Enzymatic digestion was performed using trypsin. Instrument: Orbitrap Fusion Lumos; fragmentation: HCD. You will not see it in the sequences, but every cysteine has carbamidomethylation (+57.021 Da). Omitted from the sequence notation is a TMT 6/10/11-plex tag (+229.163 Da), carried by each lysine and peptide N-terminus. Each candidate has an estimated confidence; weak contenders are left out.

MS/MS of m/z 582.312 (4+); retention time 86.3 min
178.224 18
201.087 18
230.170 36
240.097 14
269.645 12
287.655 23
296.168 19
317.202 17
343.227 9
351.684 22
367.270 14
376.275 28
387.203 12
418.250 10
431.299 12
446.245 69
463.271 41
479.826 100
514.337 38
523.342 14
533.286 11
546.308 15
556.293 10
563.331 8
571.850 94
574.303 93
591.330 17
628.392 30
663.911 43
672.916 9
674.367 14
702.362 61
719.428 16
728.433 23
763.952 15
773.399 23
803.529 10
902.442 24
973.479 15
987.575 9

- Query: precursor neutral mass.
  2325.219 Da, i.e. (m/z − 1.00728) × 4.

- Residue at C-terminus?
  Lysine, i.e. K.

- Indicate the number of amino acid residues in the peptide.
  Residues: 14.

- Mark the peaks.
  201.087 = int(AE); 230.170 = cleaved tag; 317.202 = b1+; 367.270 = y2++; 376.275 = y1+; 418.250 = a2+; 431.299 = y3++; 446.245 = b2+; 479.826 = y4++; 514.337 = y5-H3PO4++; 546.308 = a3+; 556.293 = b3-H2O+; 563.331 = y5++; 571.850 = y6-H3PO4++; 574.303 = b3+; 628.392 = y7-H3PO4++; 663.911 = y8-H3PO4++; 674.367 = a4+; 702.362 = b4+; 728.433 = y9-H3PO4++; 763.952 = y10-H3PO4++; 773.399 = b5+; 902.442 = b6+; 973.479 = b7+

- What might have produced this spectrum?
  SEQQAEALDS[Phospho]PQKK
Estimated confidence: 0.99

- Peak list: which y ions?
  y1, y2, y3, y4 and y5.